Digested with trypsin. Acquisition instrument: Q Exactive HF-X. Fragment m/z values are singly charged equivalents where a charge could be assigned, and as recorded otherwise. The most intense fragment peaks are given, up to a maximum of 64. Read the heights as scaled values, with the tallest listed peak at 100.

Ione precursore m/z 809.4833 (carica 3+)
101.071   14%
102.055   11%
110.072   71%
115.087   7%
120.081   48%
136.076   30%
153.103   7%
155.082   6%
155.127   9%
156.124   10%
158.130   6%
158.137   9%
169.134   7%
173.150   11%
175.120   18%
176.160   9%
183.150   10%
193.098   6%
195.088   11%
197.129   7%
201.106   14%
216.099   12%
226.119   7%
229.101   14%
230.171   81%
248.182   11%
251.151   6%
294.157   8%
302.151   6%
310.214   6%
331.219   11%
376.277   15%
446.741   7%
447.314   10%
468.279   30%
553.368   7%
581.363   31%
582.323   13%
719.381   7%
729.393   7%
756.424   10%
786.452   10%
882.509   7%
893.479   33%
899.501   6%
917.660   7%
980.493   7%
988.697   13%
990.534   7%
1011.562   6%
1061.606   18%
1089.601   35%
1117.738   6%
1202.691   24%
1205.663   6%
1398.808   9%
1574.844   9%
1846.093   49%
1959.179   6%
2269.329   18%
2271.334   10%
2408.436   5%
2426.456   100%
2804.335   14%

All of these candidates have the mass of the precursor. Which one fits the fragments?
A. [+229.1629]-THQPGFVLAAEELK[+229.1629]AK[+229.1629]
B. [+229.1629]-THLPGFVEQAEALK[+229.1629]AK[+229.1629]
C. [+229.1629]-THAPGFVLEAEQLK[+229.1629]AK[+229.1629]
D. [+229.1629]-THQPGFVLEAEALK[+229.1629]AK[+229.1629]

B

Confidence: secure, 99%
Peaks accounted for:
  101.071 immonium Q
  102.055 immonium E
  110.072 immonium H
  120.081 immonium F
  230.171 cleaved tag
  302.151 internal PGF
  331.219 b1
  376.277 y1
  447.314 y2
  468.279 b2
  553.368 a3
  581.363 b3
  882.509 b6
  917.660 y4
  988.697 y5
  1117.738 y6
  1846.093 y13
  1959.179 y14
  2426.456 prec